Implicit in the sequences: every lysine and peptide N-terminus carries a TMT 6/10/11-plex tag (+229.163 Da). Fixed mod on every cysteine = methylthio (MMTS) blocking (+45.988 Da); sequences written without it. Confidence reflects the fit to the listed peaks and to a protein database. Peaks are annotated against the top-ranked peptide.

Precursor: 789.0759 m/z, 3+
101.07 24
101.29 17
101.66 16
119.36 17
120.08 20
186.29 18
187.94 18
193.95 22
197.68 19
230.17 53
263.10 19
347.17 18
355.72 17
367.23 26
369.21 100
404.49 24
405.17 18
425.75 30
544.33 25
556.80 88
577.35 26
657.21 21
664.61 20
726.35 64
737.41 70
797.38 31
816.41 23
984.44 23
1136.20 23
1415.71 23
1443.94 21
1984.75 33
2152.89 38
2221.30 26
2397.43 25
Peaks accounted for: 577.35 (y3 +SNK) | 726.35 (y4 +C) | 797.38 (y5 +A) | 367.23 (b1 +H) | 737.41 (b4 +QLE) | 369.21 (b4^2+) | 425.75 (b5^2+ +I) | 556.80 (b7^2+ +FD) | 263.10 (internal-FD) | 101.07 (Q immonium) | 120.08 (F immonium) | 230.17 (tag ion)
Possible peptides:
* HQLEIFDALGSQACSNK (confidence 0.90)
Modified residues: only the fixed ones; Molecular formula: C96[13C]8H167N25[15N]2O31S2; Calculated monoisotopic mass: 2364.1972 Da; Precursor error: +3.7 ppm; Source protein: Actin cross-linking family 7 (MACF1, A0A5F9DUI0); Residues: 5058-5074; Measured neutral mass: 2364.206 Da

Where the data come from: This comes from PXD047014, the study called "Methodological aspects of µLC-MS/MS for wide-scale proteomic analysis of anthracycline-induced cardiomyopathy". organism=Oryctolagus cuniculus. Experimental condition: strain: New Zealand White; material: left ventricular myocardium; tmt channels: daunorubicin-treated and saline control, 3 animals each. Enzyme: trypsin. Acquisition: HCD on Q Exactive.